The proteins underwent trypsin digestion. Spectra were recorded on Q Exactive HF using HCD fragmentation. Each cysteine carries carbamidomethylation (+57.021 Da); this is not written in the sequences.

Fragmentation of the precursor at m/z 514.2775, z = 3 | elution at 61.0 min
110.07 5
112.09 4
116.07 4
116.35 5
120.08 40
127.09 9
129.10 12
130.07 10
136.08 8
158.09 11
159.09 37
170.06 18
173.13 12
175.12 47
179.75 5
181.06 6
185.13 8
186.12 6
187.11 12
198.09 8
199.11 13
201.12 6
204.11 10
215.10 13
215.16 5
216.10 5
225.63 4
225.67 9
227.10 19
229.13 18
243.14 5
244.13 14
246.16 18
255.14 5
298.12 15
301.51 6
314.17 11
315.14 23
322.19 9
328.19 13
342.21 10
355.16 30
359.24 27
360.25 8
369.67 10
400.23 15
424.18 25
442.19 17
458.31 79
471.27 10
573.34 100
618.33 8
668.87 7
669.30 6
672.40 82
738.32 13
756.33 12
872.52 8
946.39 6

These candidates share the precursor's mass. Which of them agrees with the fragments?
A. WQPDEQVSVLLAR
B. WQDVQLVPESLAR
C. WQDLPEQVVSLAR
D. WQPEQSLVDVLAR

D; WQPEQSLVDVLAR.

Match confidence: 99%
Fragment ions:
y5 573.34
y6 672.40
y4 458.31
y1 175.12
imm. W 159.09
int. QPE 355.16
y3 359.24
b2 315.14
int. PE 227.10
y2 246.16
y2-NH3 229.13
int. PEQS 442.19
b2-NH3 298.12
int. VD 215.10
int. PE-CO 199.11
b6-H2O 738.32
y6-NH3++ 328.19
int. SL-CO 173.13
int. VD-CO 187.11
b6 756.33
y1-NH3 158.09
int. VDV 314.17
y3-NH3 342.21
int. QS-H2O 198.09
y8 872.52
int. LA 185.13
y12-H2O++ 668.87
int. SL 201.12
b5 669.30
int. QS 216.10
imm. R-NH3 112.09